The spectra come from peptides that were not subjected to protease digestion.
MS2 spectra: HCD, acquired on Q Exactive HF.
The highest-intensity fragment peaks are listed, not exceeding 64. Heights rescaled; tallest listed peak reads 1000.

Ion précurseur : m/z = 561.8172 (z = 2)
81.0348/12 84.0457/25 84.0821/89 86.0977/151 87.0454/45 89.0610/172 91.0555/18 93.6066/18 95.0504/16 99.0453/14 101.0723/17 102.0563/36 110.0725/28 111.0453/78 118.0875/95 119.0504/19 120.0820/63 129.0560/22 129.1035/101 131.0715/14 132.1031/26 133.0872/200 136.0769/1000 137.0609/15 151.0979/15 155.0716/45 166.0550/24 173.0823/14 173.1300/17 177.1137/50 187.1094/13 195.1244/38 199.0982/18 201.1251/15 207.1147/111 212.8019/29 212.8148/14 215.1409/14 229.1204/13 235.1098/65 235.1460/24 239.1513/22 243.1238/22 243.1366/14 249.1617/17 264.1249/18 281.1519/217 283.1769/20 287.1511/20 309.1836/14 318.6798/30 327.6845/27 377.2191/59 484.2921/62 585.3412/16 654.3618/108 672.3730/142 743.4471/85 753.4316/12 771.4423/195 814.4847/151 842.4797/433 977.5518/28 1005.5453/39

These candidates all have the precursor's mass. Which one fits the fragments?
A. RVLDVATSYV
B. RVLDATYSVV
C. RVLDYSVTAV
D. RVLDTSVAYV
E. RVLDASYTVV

Select D (RVLDTSVAYV). Matching b and y ions: 5 for A, 3 for B, 3 for C, 8 for D and 3 for E.

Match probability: 0.99
Peak assignments: y1 (118.0875) | y2 (281.1519) | b4 (484.2921) | b5 (585.3412) | b6 (672.3730) | b7 (771.4423) | b8 (842.4797) | b9 (1005.5453) | b2-17 (239.1513) | b6-18 (654.3618) | b6-18(2+) (327.6845) | b7-18 (753.4316) | b7-18(2+) (377.2191) | a7 (743.4471) | a8 (814.4847) | a9 (977.5518) | int(SV) (187.1094) | int(LD-28) (201.1251) | int(AY-28) (207.1147) | int(LD) (229.1204) | int(AY) (235.1098) | imm. L/I (86.0977) | imm. Y (136.0769)